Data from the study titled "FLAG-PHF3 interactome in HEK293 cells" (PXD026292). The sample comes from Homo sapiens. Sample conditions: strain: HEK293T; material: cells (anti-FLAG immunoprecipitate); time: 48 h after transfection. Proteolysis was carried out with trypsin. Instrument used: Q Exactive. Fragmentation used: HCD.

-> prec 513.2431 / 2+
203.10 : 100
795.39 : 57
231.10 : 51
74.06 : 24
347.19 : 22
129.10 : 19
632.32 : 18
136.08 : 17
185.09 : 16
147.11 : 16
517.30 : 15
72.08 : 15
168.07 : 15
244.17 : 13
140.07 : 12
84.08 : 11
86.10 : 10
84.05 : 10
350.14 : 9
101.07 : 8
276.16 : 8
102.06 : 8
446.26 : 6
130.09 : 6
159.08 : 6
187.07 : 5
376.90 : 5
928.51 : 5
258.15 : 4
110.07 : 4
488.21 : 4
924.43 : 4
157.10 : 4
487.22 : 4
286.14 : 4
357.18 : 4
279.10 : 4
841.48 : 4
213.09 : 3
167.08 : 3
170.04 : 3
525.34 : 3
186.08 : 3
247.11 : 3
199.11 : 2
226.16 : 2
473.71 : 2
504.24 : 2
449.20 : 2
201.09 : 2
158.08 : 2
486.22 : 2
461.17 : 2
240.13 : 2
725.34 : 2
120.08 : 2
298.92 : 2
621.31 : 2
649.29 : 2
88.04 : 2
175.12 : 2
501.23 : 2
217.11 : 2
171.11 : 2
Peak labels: 72.08 is imm(V), 74.06 is a1, 84.05 is imm(E-H2O), 84.08 is imm(K-NH3), 88.04 is imm(D), 102.06 is imm(E), 129.10 is y1-H2O, 130.09 is y1-NH3, 136.08 is imm(Y), 147.11 is y1, 159.08 is int(DA-CO), 171.11 is int(AV), 187.07 is int(DA), 201.09 is int(AE), 203.10 is a2, 213.09 is b2-H2O, 231.10 is b2, 258.15 is y2-H2O, 276.16 is y2, 279.10 is int(YD), 286.14 is int(DAV), 347.19 is y3, 350.14 is int(YDA), 357.18 is int(DAVA), 446.26 is y4, 449.20 is int(YDAV), 517.30 is y5, 632.32 is y6, 795.39 is y7, 924.43 is y8
Peptide candidates:
* TEYDAVAEK - almost certain, 99%
Formula: C44H68N10O18 | Calculated monoisotopic mass: 1024.4713 Da | Precursor mass error: +0.3 ppm | Explained intensity: 75% | Source protein: Structural maintenance of chromosomes protein 4 (SMC4, Q9NTJ3) | Residues: 868-876 | Species: Homo sapiens | Measured neutral mass: 1024.472 Da | Stretches of unproven order: none